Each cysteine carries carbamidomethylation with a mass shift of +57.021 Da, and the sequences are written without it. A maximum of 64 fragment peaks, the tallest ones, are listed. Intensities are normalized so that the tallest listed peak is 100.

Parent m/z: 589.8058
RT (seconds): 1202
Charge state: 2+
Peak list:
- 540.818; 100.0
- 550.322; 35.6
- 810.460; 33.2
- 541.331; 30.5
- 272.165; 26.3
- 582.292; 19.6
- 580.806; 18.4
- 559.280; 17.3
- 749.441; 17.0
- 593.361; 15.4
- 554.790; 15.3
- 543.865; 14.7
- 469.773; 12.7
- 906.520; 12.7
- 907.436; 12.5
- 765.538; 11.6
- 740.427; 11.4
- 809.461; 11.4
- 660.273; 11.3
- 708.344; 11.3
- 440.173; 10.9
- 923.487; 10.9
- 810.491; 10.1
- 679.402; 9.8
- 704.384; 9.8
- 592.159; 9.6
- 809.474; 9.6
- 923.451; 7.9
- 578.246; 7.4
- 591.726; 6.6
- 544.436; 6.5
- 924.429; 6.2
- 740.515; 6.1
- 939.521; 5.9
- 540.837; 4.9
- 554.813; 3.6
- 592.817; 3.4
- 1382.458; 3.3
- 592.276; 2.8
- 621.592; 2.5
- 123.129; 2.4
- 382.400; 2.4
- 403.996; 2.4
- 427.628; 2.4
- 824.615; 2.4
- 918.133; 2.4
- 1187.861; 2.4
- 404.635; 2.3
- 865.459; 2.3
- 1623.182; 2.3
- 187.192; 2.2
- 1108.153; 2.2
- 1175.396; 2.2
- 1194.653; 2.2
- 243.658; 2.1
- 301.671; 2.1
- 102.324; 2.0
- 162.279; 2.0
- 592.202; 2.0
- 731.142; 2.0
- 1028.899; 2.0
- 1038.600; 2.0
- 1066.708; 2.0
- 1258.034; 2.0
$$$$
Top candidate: AAISQLRS(+79.97)PR
How sure: fair
Next best: none in contention
Matched peaks:
* 540.818 = p-H3PO4^2
* 580.806 = p-H2O^2
* 469.773 = y8-H3PO4^2
* 906.520 = b9-H3PO4
* 907.436 = b8
* 740.427 = b7
* 809.461 = b8-H3PO4
* 708.344 = y5
* 923.451 = y7
* 578.246 = y4-NH3

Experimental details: Organism(s): Homo sapiens. Conditions of this sample: strain: HEK293T; material: cell lysate; extract: TiO2 phosphopeptide enrichment; genotype: GFP only (control). Proteolytic enzyme: trypsin.